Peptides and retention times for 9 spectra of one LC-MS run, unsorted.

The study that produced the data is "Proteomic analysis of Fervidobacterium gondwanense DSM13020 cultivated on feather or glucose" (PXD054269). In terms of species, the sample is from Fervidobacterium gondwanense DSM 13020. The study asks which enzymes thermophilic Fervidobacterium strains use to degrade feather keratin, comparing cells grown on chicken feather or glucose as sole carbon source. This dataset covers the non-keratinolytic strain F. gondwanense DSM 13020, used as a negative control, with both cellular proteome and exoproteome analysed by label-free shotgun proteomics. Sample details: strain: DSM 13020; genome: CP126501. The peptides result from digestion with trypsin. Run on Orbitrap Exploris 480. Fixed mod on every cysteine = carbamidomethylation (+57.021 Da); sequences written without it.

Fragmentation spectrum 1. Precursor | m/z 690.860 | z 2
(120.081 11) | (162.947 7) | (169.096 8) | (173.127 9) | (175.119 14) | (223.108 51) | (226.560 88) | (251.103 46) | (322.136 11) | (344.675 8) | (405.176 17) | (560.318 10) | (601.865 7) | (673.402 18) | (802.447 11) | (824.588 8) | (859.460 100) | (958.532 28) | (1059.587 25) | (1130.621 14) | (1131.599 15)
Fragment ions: 175.119 -> y1, 223.108 -> a2, 251.103 -> b2, 322.136 -> b3, 405.176 -> b4-H2O, 560.318 -> y5, 673.402 -> y6, 802.447 -> y7, 859.460 -> y8, 958.532 -> y9, 1059.587 -> y10, 1130.621 -> y11
Likeliest peptide: SYATVGEISNALR, 0.99
Recorded at 61.6 min

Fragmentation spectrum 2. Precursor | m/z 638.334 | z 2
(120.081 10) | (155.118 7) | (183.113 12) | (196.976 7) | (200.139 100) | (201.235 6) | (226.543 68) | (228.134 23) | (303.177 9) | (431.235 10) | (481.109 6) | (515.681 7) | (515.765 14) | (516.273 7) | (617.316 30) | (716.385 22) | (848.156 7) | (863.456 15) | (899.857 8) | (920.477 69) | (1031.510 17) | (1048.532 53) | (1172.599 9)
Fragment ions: 120.081 -> imm. F, 200.139 -> a2, 228.134 -> b2, 303.177 -> y3, 431.235 -> y4, 617.316 -> y5, 716.385 -> y6, 863.456 -> y7, 920.477 -> y8, 1031.510 -> y9-NH3, 1048.532 -> y9
Likeliest peptide: NIQGFVWQGAR, 0.99
Recorded at 63.6 min

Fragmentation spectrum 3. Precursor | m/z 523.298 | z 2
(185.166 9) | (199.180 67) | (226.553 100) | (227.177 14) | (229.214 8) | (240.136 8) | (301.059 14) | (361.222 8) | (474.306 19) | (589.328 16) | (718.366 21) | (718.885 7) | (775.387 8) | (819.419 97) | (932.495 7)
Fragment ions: 199.180 -> a2, 227.177 -> b2, 361.222 -> y3, 474.306 -> y4, 589.328 -> y5, 718.366 -> y6, 819.419 -> y7, 932.495 -> y8
Likeliest peptide: LITEDIVSR, 0.99
Recorded at 48.1 min

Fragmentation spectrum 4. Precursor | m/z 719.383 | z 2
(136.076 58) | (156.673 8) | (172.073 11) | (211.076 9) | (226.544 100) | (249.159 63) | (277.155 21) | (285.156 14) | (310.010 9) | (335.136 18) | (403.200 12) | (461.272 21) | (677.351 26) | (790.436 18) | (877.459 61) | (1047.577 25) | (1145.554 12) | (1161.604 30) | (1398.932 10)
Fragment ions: 136.076 -> imm. Y, 172.073 -> internal NG, 249.159 -> a2, 277.155 -> b2, 285.156 -> internal NGL, 335.136 -> internal YNG, 461.272 -> y4, 677.351 -> y6, 790.436 -> y7, 877.459 -> y8, 1047.577 -> y10, 1161.604 -> y11
Likeliest peptide: IYNGLSLTDSNLK, 0.99
Recorded at 60.4 min

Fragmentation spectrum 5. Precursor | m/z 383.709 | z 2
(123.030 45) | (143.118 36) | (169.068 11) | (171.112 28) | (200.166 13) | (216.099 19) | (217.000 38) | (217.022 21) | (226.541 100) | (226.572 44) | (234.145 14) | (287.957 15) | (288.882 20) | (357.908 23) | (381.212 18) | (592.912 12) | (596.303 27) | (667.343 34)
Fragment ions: 143.118 -> a2, 171.112 -> b2, 234.145 -> y2, 381.212 -> y3, 596.303 -> y5, 667.343 -> y6
Likeliest peptide: VASQFSK, 0.98
Recorded at 15.4 min

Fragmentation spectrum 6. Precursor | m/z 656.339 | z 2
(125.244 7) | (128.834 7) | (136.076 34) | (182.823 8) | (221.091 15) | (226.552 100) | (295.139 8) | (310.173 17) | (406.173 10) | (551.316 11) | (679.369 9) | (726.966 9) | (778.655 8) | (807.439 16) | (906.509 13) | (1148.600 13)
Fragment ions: 136.076 -> imm. Y, 221.091 -> b2, 310.173 -> y2, 406.173 -> b4, 551.316 -> y4, 679.369 -> y5, 807.439 -> y6, 906.509 -> y7, 1148.600 -> y10
Likeliest peptide: YGGQVQQLQYK, 0.99
Recorded at 33.8 min

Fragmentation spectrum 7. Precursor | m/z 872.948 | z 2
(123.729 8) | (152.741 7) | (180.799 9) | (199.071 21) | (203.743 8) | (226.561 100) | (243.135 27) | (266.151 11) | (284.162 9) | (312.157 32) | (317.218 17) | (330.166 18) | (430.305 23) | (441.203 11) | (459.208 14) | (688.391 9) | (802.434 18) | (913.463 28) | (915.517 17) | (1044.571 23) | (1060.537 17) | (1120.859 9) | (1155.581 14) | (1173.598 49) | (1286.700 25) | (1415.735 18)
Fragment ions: 199.071 -> b2-H2O, 243.135 -> internal LE, 312.157 -> b3-H2O, 317.218 -> y3, 330.166 -> b3, 430.305 -> y4, 441.203 -> b4-H2O, 459.208 -> b4, 688.391 -> y6, 802.434 -> y7, 915.517 -> y8, 1044.571 -> y9, 1155.581 -> y10-H2O, 1173.598 -> y10, 1286.700 -> y11, 1415.735 -> y12
Likeliest peptide: ESLEIEEINEEIGLK, 0.99
Recorded at 83.8 min

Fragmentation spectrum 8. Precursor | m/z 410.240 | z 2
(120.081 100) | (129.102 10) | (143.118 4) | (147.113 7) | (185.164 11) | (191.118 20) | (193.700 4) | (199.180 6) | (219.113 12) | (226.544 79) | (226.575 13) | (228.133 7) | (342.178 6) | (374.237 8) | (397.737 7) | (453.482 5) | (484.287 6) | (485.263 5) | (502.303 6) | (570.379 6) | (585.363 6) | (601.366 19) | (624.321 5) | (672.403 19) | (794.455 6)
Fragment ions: 120.081 -> imm. F, 129.102 -> y1-H2O, 147.113 -> y1, 191.118 -> a2, 219.113 -> b2, 228.133 -> internal VQ, 342.178 -> internal VQN, 374.237 -> y3, 484.287 -> y4-H2O, 502.303 -> y4, 601.366 -> y5, 672.403 -> y6
Likeliest peptide: FAVQNLK, 0.99
Recorded at 34.0 min

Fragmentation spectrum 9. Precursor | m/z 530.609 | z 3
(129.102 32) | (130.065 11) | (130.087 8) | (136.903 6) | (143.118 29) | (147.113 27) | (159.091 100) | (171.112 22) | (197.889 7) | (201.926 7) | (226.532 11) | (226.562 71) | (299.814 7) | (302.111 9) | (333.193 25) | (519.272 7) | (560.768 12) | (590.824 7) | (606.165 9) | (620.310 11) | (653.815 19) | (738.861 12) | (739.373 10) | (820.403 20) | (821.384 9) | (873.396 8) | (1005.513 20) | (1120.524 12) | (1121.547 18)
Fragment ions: 129.102 -> y1-H2O, 130.087 -> y1-NH3, 143.118 -> a2, 147.113 -> y1, 159.091 -> imm. W, 171.112 -> b2, 302.111 -> internal WD, 333.193 -> y2, 519.272 -> y3, 560.768 -> y9(2+), 620.310 -> y4, 653.815 -> y10(2+), 738.861 -> y12(2+), 820.403 -> y6, 1005.513 -> y8, 1120.524 -> y9
Likeliest peptide: LGLWDGKAETWWK, 0.99
Recorded at 79.2 min